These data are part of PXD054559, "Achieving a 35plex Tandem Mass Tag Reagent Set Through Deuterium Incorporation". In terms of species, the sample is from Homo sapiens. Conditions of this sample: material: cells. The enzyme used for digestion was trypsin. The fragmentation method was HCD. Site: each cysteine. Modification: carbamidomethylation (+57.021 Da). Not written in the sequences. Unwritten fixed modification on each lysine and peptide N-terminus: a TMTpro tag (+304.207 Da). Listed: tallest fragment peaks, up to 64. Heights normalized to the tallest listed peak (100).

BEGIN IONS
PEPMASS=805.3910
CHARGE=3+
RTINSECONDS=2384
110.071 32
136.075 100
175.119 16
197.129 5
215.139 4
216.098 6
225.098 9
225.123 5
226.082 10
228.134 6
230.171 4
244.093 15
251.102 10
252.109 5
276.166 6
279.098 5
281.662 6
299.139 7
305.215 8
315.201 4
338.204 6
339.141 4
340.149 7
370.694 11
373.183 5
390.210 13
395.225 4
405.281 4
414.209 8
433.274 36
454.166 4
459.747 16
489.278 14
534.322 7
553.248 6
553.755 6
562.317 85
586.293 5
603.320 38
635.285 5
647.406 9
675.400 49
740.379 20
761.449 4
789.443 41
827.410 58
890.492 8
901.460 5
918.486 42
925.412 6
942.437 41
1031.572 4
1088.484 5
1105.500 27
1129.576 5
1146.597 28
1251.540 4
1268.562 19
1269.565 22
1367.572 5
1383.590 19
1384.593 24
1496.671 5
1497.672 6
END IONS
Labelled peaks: y1 = 175.119, y2 = 276.166, y3 = 390.210, y4 = 489.278, y5 = 603.320, y6 = 740.379, y6++ = 370.694, y7 = 827.410, y7++ = 414.209, y8 = 942.437, y9 = 1105.500, y10 = 1268.562, y11 = 1383.590, y12 = 1496.671, b1 = 433.274, b2 = 562.317, b3 = 675.400, b4 = 789.443, b5 = 918.486, b6 = 1031.572, b7 = 1146.597, y3-NH3 = 373.183, y5-NH3 = 586.293, y8-NH3 = 925.412, y9-NH3 = 1088.484, y10-NH3 = 1251.540, b5-NH3 = 901.460, b7-NH3 = 1129.576, a1 = 405.281, a2 = 534.322, a3 = 647.406, a4 = 761.449, a5 = 890.492, internal NT = 216.098, internal SH = 225.098, internal NE-H2O = 226.082, internal LN = 228.134, internal NE = 244.093, internal DY-CO = 251.102, internal HN = 252.109, internal DY = 279.098, internal SHN = 339.141, internal DSHN = 454.166, imm H = 110.071, imm Y = 136.075, whole tag = 305.215, y10 iso1 = 1269.565, y11 iso1 = 1384.593, y12 iso1 = 1497.672
Proposed peptide: QELNELDYYDSHNVNTR (99%)
PTMs: only the fixed ones; Mass error: +1.7 ppm; Matched intensity: 91%; Backbone bonds with an ion: 16 of 16; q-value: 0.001; From protein: Alpha-actinin-4 (ACTN4, O43707); Position in protein: 478-494; Species: Homo sapiens; Precursor neutral mass: 2413.151 Da; Termini: one end was not made by the enzyme; Order not fixed by the main ion series: none